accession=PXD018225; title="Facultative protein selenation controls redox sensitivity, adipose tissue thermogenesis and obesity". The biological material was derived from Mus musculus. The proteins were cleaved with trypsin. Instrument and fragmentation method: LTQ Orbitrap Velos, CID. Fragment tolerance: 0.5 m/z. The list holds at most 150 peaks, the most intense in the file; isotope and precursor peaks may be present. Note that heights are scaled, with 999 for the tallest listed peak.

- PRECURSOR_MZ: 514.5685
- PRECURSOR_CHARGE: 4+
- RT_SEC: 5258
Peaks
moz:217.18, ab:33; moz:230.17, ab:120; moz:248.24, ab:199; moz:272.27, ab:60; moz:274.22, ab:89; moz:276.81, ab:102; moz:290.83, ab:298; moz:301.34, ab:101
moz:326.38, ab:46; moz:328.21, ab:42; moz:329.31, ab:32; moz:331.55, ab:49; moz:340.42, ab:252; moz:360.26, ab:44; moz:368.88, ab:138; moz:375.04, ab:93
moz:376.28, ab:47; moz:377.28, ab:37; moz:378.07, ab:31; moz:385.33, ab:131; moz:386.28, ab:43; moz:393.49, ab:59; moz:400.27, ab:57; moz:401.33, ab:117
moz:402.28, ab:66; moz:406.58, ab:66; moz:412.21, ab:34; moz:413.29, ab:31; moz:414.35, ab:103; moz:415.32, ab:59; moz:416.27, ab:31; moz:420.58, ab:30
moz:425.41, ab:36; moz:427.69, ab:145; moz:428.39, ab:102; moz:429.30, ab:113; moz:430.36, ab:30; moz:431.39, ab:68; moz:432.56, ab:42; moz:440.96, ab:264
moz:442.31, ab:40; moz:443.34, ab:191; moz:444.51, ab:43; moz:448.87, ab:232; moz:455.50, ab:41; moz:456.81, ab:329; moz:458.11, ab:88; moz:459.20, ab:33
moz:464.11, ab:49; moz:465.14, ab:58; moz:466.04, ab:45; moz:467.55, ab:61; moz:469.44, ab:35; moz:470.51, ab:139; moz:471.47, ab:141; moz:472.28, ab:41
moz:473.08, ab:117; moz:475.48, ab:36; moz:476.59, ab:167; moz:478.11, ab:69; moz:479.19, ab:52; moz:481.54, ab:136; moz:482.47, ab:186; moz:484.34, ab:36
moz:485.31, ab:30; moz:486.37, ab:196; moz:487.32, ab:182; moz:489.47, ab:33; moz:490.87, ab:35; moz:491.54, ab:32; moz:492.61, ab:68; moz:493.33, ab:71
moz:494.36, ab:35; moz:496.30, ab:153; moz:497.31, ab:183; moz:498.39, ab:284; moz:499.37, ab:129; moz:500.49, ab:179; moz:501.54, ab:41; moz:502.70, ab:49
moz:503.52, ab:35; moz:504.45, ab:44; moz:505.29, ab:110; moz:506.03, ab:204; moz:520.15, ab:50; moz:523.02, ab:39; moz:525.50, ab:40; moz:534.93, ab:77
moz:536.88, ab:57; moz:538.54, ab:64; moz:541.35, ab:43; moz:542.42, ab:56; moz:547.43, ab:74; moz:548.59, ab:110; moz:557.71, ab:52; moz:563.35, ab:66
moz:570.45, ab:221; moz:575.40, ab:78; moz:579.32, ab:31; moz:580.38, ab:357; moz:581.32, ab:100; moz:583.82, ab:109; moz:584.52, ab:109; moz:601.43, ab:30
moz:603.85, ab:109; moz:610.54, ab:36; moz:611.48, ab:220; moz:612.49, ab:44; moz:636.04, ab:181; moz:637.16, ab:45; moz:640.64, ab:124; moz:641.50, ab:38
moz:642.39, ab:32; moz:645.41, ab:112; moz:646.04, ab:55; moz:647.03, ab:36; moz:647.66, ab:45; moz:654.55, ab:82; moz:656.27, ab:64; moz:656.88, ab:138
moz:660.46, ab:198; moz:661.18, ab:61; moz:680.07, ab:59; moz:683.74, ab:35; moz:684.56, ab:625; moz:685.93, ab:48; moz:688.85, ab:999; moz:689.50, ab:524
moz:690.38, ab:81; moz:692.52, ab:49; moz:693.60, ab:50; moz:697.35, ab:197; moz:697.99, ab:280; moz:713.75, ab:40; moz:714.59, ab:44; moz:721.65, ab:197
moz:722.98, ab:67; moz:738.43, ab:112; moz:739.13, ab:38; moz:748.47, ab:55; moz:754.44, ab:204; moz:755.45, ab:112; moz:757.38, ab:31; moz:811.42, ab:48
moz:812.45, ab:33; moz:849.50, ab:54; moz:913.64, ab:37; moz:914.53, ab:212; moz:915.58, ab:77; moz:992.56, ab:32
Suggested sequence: [TMT6plex]-VNHVGPFLLTHLLLPR (confident)
Molecular formula: C95[13C]4H160N25[15N]O21 | Precursor mass error: +4.5 ppm | Share of listed intensity explained: 25% | Cleavages seen: 10 of 15 | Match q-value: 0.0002 | From protein: Dehydrogenase/reductase SDR family member 13 (Dhrs13, Q5SS80) | Protein positions: 141-156 | Organism: Mus musculus
Annotation: 272.27 y(2), 385.33 y(3), 498.39 y(4), 611.48 y(5), 748.47 y(6), 849.50 y(7), 660.46 y(11)^2, 688.85 y(12)^2, 738.43 y(13)^2, 443.34 b(2), 580.38 b(3), 290.83 b(3)^2, 340.42 b(4)^2, 368.88 b(5)^2, 654.55 b(10)^2, 301.34 a(1), 386.28 y(3) iso1, 444.51 b(2) iso1, 499.37 y(4) iso1, 581.32 b(3) iso1, 612.49 y(5) iso1